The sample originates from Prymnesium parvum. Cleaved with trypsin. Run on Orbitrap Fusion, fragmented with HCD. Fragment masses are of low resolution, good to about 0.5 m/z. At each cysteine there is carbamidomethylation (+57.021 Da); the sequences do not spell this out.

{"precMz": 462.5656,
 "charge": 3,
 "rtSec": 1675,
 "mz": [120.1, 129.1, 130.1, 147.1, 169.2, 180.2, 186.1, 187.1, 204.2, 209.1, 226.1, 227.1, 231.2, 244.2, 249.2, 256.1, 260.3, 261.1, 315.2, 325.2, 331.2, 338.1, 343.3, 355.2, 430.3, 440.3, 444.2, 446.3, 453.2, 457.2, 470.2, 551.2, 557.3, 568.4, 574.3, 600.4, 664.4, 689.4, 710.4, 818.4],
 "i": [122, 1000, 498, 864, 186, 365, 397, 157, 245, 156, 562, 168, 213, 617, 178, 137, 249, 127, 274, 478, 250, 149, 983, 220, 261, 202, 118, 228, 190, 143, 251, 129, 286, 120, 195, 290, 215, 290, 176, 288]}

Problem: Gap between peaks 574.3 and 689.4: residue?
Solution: Gap: 115.1 | Match: aspartate (D) | Residue mass: 115.0

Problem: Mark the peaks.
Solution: y1 +K 147.1 | y2 +I 260.3 | y3 +A 331.2 | y4 +D 446.3 | y5 +Q 574.3 | y6 +D 689.4 | y7 +E 818.4 | b2 +DK 244.2 | b3 +V 343.3 | b4 +P 440.3 | b5 +Q 568.4 | y1-H2O 129.1 | y5-NH3 557.3 | b2-H2O 226.1 | b3-H2O 325.2 | a3 315.2

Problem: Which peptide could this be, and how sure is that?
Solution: DKVPQEDQDAIK (0.99)

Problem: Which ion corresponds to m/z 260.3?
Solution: What appears at m/z 260.3 is y2, namely the last 2 residues (IK), charge 1+.